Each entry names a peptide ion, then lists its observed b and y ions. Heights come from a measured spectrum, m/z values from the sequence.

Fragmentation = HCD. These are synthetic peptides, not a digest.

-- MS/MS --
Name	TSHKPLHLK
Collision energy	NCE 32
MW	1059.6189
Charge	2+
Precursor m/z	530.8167
#Mass,relative abundance,label
147.11,30,y1
189.09,9,b2
260.20,35,y2
326.15,30,b3
397.26,14,y3
401.22,27,b7²⁺
436.78,100,y7²⁺
454.24,22,b4
457.76,34,b8²⁺
480.29,23,y8²⁺
607.39,87,y5
735.49,48,y6
801.44,15,b7
872.55,7,y7

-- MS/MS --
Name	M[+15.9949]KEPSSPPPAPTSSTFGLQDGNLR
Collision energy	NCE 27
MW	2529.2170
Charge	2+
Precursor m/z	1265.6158
#Mass,relative abundance,label
175.12,14,y1
276.14,25,b2
405.18,73,b3
459.27,99,y4
574.29,14,y5
589.27,11,b5
676.30,100,b6
702.35,11,y6
773.35,9,b7
872.46,10,y8
927.97,89,y18²⁺
1019.53,9,y9
1038.49,21,b10
1063.53,28,y21²⁺
1207.61,9,y11
1294.64,10,y12
1492.74,28,y14
1757.88,19,y17

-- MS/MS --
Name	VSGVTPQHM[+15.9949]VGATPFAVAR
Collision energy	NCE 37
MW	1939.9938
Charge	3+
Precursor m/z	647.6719
#Mass,relative abundance,label
175.12,25,y1
187.11,32,b2
244.13,33,b3
246.16,12,y2
330.70,18,y6²⁺
343.20,3,b4
345.22,8,y3
381.22,3,y7²⁺
416.26,20,y4
444.25,3,b5
563.33,21,y5
636.83,33,y12²⁺
660.38,91,y6
749.39,40,y14²⁺
761.43,20,y7
763.38,3,b15²⁺
799.91,8,y15²⁺
832.47,18,y8
877.95,3,y17²⁺
889.49,100,y9
921.47,8,y18²⁺
953.45,2,b9
988.56,61,y10
1135.59,14,y11
1272.65,8,y12
1400.71,2,y13
1497.76,3,y14

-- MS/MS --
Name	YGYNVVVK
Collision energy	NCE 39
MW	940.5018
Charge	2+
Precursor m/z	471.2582
#Mass,relative abundance,label
147.11,100,y1
221.09,44,b2
246.18,56,y2
345.25,30,y3
444.32,12,y4
498.20,7,b4
558.36,18,y5
597.27,10,b5
721.42,18,y6
778.45,43,y7